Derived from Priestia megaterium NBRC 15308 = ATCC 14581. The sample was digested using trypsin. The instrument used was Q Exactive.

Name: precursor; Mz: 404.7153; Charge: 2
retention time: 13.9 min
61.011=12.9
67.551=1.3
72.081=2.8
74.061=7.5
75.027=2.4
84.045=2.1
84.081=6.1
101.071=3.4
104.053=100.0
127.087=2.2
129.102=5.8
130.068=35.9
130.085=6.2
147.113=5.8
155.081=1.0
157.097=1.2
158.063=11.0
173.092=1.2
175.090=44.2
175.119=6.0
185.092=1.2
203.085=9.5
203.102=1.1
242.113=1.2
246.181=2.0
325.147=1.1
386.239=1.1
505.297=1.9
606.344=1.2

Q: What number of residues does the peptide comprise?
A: Residue count: 8.

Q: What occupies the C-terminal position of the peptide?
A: Lysine, symbol K.

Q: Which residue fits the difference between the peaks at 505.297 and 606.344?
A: Difference 101.047, in line with threonine (T) (residue mass 101.048).

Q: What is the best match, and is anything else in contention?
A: MATTGTVK
Probability correct: 99%

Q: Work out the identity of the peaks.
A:
mz,ion
72.081,imm V
74.061,imm T
84.081,imm K-NH3
104.053,imm M
129.102,y1-H2O
130.085,y1-NH3
147.113,y1
155.081,int(AT-H2O)
173.092,int(AT)
175.090,a2
185.092,int(TT-H2O)
203.085,b2
203.102,int(TT)
246.181,y2
386.239,y4-H2O
505.297,y5
606.344,y6

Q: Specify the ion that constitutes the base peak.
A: The ion imm M gives the peak at m/z 104.053; it corresponds to the immonium ion of methionine.

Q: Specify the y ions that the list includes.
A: y1, y2, y5 and y6.